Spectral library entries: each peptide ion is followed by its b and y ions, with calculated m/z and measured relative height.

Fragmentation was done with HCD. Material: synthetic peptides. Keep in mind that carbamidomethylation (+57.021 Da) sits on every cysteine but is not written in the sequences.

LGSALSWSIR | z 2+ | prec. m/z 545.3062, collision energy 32
171.113 228 b2
175.119 95 y1
258.145 141 b3
288.203 34 y2
324.677 4 y5++
329.182 131 b4
375.235 149 y3
381.219 28 y6++
442.266 30 b5
529.298 6 b6
561.314 294 y4
648.346 999 y5
761.430 561 y6
832.468 211 y7
919.500 260 y8
976.521 476 y9

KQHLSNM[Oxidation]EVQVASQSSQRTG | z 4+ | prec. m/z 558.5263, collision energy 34
177.087 66 y2
254.156 12 b4++
257.161 25 b2
274.643 28 y5++
318.159 38 y6++
328.824 30 b8+++
333.188 88 y3
354.693 18 b6++
361.847 24 b9+++
382.188 17 y7++
394.220 43 b3
404.533 54 b10+++
425.704 24 y8++
428.211 87 b7++
437.556 13 b11+++
461.247 212 y4
490.245 55 b13+++
492.732 366 b8++
507.304 56 b4
510.757 36 y10++
542.266 475 b9++
548.279 385 y5
574.786 58 y11++
594.336 16 b5
606.296 999 b10++
624.321 41 y12++
635.311 760 y6
655.830 347 b11++
691.348 106 b12++
734.864 33 b13++
763.369 150 y7
842.410 13 b15++
850.401 255 y8
855.414 17 b7
921.438 51 y9
984.457 23 b8
1083.525 50 b9
1211.584 13 b10

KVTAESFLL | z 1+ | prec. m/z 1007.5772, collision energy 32
228.171 112 b2
245.186 84 y2
329.218 238 b3
400.255 327 b4
529.298 562 b5
616.330 432 b6
763.398 894 b7
876.483 999 b8
879.482 49 y8

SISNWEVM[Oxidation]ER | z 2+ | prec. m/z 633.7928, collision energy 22
175.119 52 y1
201.123 618 b2
288.155 165 b3
304.162 80 y2
402.198 102 b4
433.197 112 y6++
451.197 297 y3
490.219 99 y7++
533.735 750 y8++
550.265 370 y4
588.278 166 b5
590.277 42 y9++
679.308 751 y5
717.320 49 b6
816.389 25 b7
865.387 463 y6
963.424 14 b8
979.430 215 y7
1066.462 999 y8
1092.467 12 b9

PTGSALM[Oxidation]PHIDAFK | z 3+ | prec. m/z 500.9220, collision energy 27
147.113 231 y1
199.108 382 b2
256.129 33 b3
294.181 80 y2
343.161 32 b4
365.218 215 y3
365.698 39 y6++
414.224 196 y7++
454.718 58 b9++
480.245 183 y4
487.742 122 y8++
511.260 26 b10++
527.282 245 b6
544.284 139 y9++
568.774 174 b11++
579.802 160 y10++
593.329 134 y5
604.292 171 b12++
623.318 175 y11++
651.829 901 y12++
674.318 40 b7
677.827 34 b13++
702.353 893 y13++
730.388 101 y6
827.441 999 y7
974.476 177 y8
1087.560 59 y9
1158.598 21 y10
1207.578 4 b12
1245.630 4 y11

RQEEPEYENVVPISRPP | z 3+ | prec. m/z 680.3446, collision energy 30
116.071 35 y1
213.123 27 y2
333.700 210 y6++
369.224 37 y3
456.257 68 y4
466.709 30 b7++
531.230 102 b8++
543.252 123 b4
569.341 46 y5
588.252 126 b9++
637.786 273 b10++
666.393 999 y6
765.462 150 y7
769.348 134 b6
932.411 79 b7
1061.453 97 b8
1175.496 170 b9
1274.565 101 b10
1373.633 57 b11

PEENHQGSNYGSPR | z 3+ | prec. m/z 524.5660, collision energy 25
227.103 360 b2
304.127 190 b5++
368.156 905 b6++
396.667 192 b7++
416.225 999 y4
440.183 189 b8++
483.225 314 y9++
497.205 521 b9++
551.755 275 y10++
578.736 190 b10++
607.247 416 b5
673.298 948 y12++
693.331 300 y6
737.819 852 y13++
780.363 190 y7
837.385 607 y8

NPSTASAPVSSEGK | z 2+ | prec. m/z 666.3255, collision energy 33
147.113 195 y1
204.134 140 y2
212.103 87 b2
333.177 73 y3
400.183 147 b4
420.209 128 y4
471.220 143 b5
507.241 256 y5
629.289 71 b7
703.362 999 y7
774.399 408 y8
861.431 859 y9
932.468 743 y10

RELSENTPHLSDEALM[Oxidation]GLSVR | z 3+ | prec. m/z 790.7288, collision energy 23
175.119 76 y1
361.219 189 y3
531.325 172 y5
532.760 999 b9++
589.302 883 b10++
615.310 135 b5
632.818 248 b11++
653.837 59 y12++
678.360 180 y6
690.331 704 b12++
729.353 57 b6
754.852 615 b13++
770.893 392 y14++
830.400 340 b7
846.913 186 b15++
862.482 153 y8
878.438 169 y16++
920.431 235 b16++
991.524 173 y9
1005.483 211 b18++
1064.512 72 b9
1098.534 75 b20++
1106.551 134 y10
1107.539 61 y20++
1193.583 519 y11
1306.667 193 y12

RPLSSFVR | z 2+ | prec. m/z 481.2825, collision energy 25
175.119 999 y1
254.161 33 b2
274.187 19 y2
344.692 26 b6++
367.245 18 b3
394.227 59 b7++
403.232 220 y7++
421.256 12 y3
454.277 21 b4
508.288 27 y4
541.309 60 b5
595.320 78 y5
688.378 369 b6
708.404 61 y6
787.446 662 b7
805.457 919 y7

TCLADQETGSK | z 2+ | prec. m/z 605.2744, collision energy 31
147.113 48 y1
234.145 35 y2
262.086 999 b2
291.166 81 y3
375.170 296 b3
392.214 104 y4
446.207 89 b4
474.735 35 y9++
521.257 73 y5
554.751 178 y10++
561.234 44 b5
649.315 120 y6
689.292 14 b6
764.342 332 y7
835.379 722 y8
948.463 855 y9
1108.494 16 y10